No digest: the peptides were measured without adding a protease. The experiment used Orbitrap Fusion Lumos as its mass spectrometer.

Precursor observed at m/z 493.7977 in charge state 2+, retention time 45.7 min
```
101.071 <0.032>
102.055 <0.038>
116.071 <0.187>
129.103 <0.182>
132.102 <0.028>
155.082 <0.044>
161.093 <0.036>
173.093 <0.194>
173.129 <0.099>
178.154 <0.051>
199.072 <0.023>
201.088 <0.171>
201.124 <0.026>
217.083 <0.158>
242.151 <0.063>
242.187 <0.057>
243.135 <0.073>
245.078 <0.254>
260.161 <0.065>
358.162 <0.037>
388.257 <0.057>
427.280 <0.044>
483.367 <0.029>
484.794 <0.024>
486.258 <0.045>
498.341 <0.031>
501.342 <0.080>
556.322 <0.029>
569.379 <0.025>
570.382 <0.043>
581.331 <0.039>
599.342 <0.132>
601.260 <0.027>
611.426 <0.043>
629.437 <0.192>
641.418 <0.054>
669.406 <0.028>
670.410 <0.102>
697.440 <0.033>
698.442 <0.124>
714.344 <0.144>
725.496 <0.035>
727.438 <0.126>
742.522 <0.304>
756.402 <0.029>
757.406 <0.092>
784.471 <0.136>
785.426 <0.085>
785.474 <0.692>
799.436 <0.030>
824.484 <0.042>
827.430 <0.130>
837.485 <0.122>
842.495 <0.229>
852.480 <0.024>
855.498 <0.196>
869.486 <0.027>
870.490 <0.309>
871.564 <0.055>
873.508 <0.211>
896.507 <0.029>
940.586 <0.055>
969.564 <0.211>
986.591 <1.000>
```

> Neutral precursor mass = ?
985.581 Da, which is the difference m/z − 1.00728 multiplied by 2.

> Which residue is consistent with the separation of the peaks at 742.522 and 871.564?
Gap: 129.042 | Match: glutamate (E) | Residue mass: 129.043

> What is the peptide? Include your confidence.
DELKLKQL
Match confidence: 0.99

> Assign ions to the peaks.
986.591 is precursor, 742.522 is y6, 245.078 is b2, 855.498 is b7, 629.437 is y5, 217.083 is a2, 599.342 is b5, 727.438 is b6, 837.485 is b7-H2O, 501.342 is y4, 243.135 is y2-NH3, 260.161 is y2, 242.151 is y2-H2O, 388.257 is y3, 871.564 is y7, 486.258 is b4, 427.280 is y7-H2O^2, 581.331 is b5-H2O, 102.055 is E immonium, 358.162 is b3, 725.496 is y6-NH3, 101.071 is Q immonium, 498.341 is internal KLKQ, 483.367 is internal LKLK, 132.102 is y1, 484.794 is precursor-H2O^2

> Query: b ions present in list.
b2, b3, b4, b5, b6 and b7.

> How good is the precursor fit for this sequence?
Calculated m/z: 493.7977; error: +0.1 ppm.

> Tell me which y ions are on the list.
y1, y2, y3, y4, y5, y6 and y7.